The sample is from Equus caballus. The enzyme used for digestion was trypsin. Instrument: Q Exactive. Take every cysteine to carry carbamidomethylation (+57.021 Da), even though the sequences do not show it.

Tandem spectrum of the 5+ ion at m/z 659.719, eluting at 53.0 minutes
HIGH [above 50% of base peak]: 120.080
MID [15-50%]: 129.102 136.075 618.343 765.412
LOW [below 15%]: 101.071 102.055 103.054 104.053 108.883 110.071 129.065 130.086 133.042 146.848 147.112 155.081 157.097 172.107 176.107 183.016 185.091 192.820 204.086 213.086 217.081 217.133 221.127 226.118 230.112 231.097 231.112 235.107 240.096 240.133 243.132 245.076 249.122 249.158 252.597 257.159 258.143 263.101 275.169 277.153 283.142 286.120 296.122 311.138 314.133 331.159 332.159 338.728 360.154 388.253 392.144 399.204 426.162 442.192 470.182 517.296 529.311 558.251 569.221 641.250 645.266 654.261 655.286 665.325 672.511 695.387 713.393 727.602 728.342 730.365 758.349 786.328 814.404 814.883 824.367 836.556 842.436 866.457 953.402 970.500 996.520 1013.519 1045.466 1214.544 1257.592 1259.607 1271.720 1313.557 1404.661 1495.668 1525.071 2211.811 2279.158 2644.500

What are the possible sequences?
GVKPFPSEQPDFPGMIYFDEFTFTELQK
Reliability: very strong

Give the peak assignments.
{"imm F": 120.080, "imm Y": 136.075, "a2": 129.102, "y5": 618.343, "y6": 765.412, "y7": 866.457, "imm E": 102.055, "YF-CO internal": 283.142, "PD internal": 213.086, "y3": 388.253, "y1": 147.112, "imm M": 104.053, "FT-CO internal": 221.127, "y8": 1013.519, "PS internal": 185.091, "b5": 529.311, "y4": 517.296, "y2-NH3": 258.143, "FT internal": 249.122, "PG internal": 155.081, "DF internal": 263.101, "y10": 1257.592, "PDFPGM internal": 645.266, "PDF internal": 360.154, "b8": 842.436, "IY-CO internal": 249.158, "FT-H2O internal": 231.112, "YF internal": 311.138, "FDE internal": 392.144, "YFD internal": 426.162, "b9": 970.500, "y1-NH3": 130.086, "DE internal": 245.076, "SE internal": 217.081, "imm Q": 101.071, "y2": 275.169, "b2": 157.097, "TE internal": 231.097, "PSEQ internal": 442.192, "b7-H2O": 695.387, "y2-H2O": 257.159, "PSE internal": 314.133, "PFPSE internal": 558.251, "FPS internal": 332.159, "PGM internal": 286.120, "PSE-H2O internal": 296.122, "b7": 713.393, "y11": 1404.661, "b12++": 665.325, "PGMI internal": 399.204, "DF-CO internal": 235.107, "IY internal": 277.153, "EL internal": 243.132, "QP internal": 226.118, "EQPD internal": 470.182}

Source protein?
CN hydrolase domain-containing protein (A0A9L0RVT4), residues 327 to 354.

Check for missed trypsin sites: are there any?
No, none.

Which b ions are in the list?
b2, b5, b7, b8, b9 and b12.

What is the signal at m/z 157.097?
m/z 157.097 is due to b2, that is, the first 2 residues (GV), charge 1+.